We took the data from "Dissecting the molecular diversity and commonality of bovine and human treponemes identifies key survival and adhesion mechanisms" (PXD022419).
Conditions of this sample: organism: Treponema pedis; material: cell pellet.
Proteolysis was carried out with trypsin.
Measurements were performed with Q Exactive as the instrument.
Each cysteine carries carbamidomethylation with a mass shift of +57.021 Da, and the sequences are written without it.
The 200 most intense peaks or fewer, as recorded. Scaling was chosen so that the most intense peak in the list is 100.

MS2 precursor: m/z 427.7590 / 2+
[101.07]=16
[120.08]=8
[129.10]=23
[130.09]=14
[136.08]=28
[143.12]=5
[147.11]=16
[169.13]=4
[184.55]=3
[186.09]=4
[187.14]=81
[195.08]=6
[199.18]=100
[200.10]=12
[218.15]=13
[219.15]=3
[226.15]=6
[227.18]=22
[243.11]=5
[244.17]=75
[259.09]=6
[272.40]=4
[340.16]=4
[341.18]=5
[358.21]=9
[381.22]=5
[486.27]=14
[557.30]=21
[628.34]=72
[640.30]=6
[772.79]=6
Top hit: LIAAGANPK
P(correct): 0.99
Modifications: none
Formula: C38H67N11O11
Monoisotopic mass: 853.5022 Da
Error: +1.5 ppm
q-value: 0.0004
Protein match: DHH super, subfamily 1 (TPE_2315, S6A915)
Matched peaks: [(199.18, "a2"), (244.17, "y2"), (628.34, "y7"), (129.10, "y1-H2O"), (227.18, "b2"), (557.30, "y6"), (147.11, "y1"), (130.09, "y1-NH3"), (486.27, "y5"), (200.10, "int AAG"), (358.21, "y3"), (226.15, "y2-H2O"), (341.18, "y3-NH3"), (243.11, "int GAN"), (186.09, "int AN"), (340.16, "int GANP")]